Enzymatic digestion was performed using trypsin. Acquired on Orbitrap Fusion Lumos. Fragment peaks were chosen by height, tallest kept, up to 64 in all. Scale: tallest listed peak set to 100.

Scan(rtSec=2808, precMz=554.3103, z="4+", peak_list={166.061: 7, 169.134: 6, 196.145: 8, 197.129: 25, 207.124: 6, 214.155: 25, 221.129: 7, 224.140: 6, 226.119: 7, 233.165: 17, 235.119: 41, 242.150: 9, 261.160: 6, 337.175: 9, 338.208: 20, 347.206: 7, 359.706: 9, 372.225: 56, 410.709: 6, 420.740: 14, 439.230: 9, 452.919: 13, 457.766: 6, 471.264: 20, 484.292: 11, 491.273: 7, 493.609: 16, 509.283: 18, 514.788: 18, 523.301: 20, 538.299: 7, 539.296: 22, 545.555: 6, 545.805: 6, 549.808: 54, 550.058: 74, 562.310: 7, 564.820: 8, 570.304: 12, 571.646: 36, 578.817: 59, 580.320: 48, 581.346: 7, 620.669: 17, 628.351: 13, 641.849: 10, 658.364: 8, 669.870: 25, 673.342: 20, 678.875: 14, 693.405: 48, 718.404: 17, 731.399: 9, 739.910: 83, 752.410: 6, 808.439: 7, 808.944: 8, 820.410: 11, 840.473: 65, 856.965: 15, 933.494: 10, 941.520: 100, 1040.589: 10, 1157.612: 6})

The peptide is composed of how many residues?
Residues: 19.

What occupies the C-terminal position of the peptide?
Lysine [K].

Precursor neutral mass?
Mass (neutral) 2213.212 Da, computed as (m/z − 1.00728) × 4.

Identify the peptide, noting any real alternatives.
  QLLFPHPVNQVTFLAHPQK (99%)

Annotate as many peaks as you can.
169.134 → int PV-CO
197.129 → int PV
207.124 → int PH-CO
214.155 → a(2)+
224.140 → b(2)-H2O+
226.119 → int PQ
233.165 → int LF-CO
235.119 → int PH
242.150 → b(2)+
261.160 → int LF
338.208 → b(3)-NH3+
347.206 → y(6)++
359.706 → b(6)-H2O++
372.225 → y(3)+
420.740 → y(7)++
439.230 → int PVNQ
457.766 → b(8)-H2O++
471.264 → y(8)++
484.292 → b(4)-H2O+
491.273 → y(4)-H2O+
493.609 → y(13)+++
509.283 → y(4)+
514.788 → b(9)-H2O++
538.299 → int PVNQV
539.296 → y(14)+++
549.808 → p-H2O++++
550.058 → p-NH3++++
571.646 → y(15)+++
578.817 → b(10)-H2O++
580.320 → y(5)+
581.346 → b(5)-H2O+
620.669 → y(16)+++
628.351 → b(11)-H2O++
641.849 → y(11)++
658.364 → y(17)+++
673.342 → int PHPVNQ
678.875 → b(12)-H2O++
693.405 → y(6)+
718.404 → b(6)-H2O+
731.399 → y(13)-NH3++
739.910 → y(13)++
752.410 → b(13)-H2O++
808.439 → y(14)++
808.944 → b(14)-H2O++
840.473 → y(7)+
856.965 → y(15)++
941.520 → y(8)+
1040.589 → y(9)+
1157.612 → b(10)-NH3+

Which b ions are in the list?
b2.

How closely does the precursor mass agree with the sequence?
A theoretical m/z of 554.3100 puts the error at +0.5 ppm.